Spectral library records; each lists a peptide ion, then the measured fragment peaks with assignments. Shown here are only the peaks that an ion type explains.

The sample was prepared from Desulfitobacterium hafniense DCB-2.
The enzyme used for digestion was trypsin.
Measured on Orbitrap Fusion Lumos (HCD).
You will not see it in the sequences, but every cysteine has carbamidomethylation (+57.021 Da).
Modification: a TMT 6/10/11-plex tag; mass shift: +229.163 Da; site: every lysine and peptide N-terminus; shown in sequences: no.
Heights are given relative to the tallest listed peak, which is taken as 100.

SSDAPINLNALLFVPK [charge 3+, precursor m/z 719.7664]
120.081, 4 (imm(F))
186.088, 4 (internal NA)
200.140, 5 (internal IN-CO)
228.135, 10 (internal IN)
230.171, 22 (cleaved tag)
237.168, 2 (y2²⁺)
261.161, 3 (internal LF)
325.188, 17 (internal PIN)
342.179, 6 (internal NLN)
376.277, 15 (y1)
413.216, 3 (internal NLNA)
473.330, 100 (y2)
519.263, 23 (b3)
572.400, 11 (y3)
590.300, 58 (b4)
687.355, 4 (b5)
772.441, 5 (a6)
800.438, 27 (b6)
832.551, 5 (y5)
886.487, 3 (a7)
914.481, 41 (b7)
1027.568, 5 (b8)
1141.607, 5 (b9)
1212.645, 5 (b10)
Estimated confidence: 99%